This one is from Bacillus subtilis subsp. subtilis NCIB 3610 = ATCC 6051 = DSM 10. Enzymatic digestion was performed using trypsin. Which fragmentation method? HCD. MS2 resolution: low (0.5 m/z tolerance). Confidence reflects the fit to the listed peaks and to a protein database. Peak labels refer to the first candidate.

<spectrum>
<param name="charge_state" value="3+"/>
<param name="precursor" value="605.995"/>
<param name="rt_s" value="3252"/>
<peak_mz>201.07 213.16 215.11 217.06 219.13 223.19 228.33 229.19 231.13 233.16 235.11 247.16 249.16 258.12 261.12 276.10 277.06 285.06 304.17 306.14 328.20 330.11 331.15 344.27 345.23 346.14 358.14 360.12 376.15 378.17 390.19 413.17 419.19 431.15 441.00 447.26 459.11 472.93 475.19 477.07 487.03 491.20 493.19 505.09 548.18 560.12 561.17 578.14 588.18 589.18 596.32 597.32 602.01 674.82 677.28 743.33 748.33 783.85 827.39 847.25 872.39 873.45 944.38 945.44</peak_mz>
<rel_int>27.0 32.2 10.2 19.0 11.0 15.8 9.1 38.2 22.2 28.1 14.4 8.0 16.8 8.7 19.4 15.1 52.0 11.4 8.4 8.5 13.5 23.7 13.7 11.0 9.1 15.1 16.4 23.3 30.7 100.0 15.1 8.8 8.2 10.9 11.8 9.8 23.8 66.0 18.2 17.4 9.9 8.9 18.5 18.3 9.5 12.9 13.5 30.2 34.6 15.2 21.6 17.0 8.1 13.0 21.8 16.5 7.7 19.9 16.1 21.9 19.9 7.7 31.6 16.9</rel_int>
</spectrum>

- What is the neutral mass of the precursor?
  1814.963 Da, the result of (m/z minus 1.00728) times 3.

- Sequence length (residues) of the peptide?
  The peptide is 16 residues long.

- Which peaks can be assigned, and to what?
  306.14 → y2
358.14 → a4
419.19 → y3
472.93 → y8++
548.18 → y4
596.32 → b6
677.28 → y5
743.33 → b7
847.25 → y7
872.39 → b8
873.45 → b8 M+1
944.38 → y8
945.44 → y8 M+1

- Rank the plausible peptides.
    KGISPIFEPGLEELMR [99%]